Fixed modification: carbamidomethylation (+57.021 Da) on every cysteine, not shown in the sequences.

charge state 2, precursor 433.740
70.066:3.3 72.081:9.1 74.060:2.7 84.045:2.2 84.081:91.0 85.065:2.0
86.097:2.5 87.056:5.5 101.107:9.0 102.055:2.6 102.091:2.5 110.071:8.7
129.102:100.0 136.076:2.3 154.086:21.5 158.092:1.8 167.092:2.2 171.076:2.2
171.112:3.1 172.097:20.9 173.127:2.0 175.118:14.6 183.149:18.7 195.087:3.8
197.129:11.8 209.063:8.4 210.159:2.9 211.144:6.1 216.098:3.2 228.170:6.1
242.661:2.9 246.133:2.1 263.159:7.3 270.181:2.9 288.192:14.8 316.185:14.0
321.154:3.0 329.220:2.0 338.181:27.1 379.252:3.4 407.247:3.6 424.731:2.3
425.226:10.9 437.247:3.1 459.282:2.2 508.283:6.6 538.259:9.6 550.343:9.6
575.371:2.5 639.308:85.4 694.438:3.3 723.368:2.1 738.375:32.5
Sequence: KVTAEYR, 99%
Formula: C38H63N11O12
Explained intensity: 52%
Bonds covered: 5 of 6
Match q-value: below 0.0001
Protein: TNT domain-containing protein (RAM_04180, A0A9R0U693)
Protein's organism: Amycolatopsis mediterranei
Neutral mass: 865.465 Da
Residues whose order the peaks leave open: A4-E5
Ions assigned: {"72.081": "imm(V)", "74.060": "imm(T)", "84.045": "imm(E-H2O)", "84.081": "imm(K-NH3)", "101.107": "a1", "102.055": "imm(E)", "136.076": "imm(Y)", "158.092": "y1-NH3", "175.118": "y1", "210.159": "b2-H2O", "211.144": "b2-NH3", "228.170": "b2", "321.154": "y2-NH3", "329.220": "b3", "338.181": "y2", "424.731": "p-H2O^2", "425.226": "p-NH3^2", "538.259": "y4", "639.308": "y5", "738.375": "y6"}

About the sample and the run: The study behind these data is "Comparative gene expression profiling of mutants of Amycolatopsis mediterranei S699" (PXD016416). Sample species: Amycolatopsis mediterranei S699. Sample details: material: cells. The sample was digested using trypsin. The mass spectrometer used for acquisition was Q Exactive.